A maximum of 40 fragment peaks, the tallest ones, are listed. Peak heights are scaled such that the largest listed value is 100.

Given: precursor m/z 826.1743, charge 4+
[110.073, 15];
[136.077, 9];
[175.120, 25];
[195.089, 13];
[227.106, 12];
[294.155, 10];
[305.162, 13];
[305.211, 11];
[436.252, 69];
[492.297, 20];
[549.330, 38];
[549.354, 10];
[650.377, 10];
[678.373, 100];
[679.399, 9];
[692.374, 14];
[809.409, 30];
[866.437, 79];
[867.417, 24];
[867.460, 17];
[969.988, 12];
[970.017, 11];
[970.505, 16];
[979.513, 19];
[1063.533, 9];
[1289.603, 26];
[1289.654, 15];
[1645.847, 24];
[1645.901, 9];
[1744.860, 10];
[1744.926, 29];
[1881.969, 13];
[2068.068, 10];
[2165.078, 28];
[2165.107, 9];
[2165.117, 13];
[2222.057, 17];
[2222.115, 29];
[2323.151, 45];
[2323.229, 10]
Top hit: [iTRAQ8plex]-MLEMGITGPEGHVLSRPEELEAEAVFR (confidence 99%)
PTMs: an iTRAQ 8-plex tag on the N-terminus | Theoretical neutral mass: 3300.6789 Da | Error: -3.3 ppm | Backbone bonds with an ion: 18 of 26 | Measured neutral mass: 3300.668 Da
Peak annotations:
175.120 y1
492.297 y4
692.374 y6
1063.533 y9
1289.654 y11
1645.847 y14
1744.926 y15
1881.969 y16
970.017 y17++
2068.068 y18
2165.107 y19
2222.115 y20
2323.151 y21
436.252 b1
549.330 b2
678.373 b3
809.409 b4
866.437 b5
979.513 b6
305.162 y2-NH3
650.377 a3
294.155 int GHV
110.073 immonium H
305.211 tag ion

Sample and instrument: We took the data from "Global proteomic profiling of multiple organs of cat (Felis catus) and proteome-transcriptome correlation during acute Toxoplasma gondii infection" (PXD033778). The sample is from Felis catus. Conditions of this sample: time: 7 days post-infection. Protein digestion was performed with trypsin. The mass spectrometer used for acquisition was TripleTOF 5600.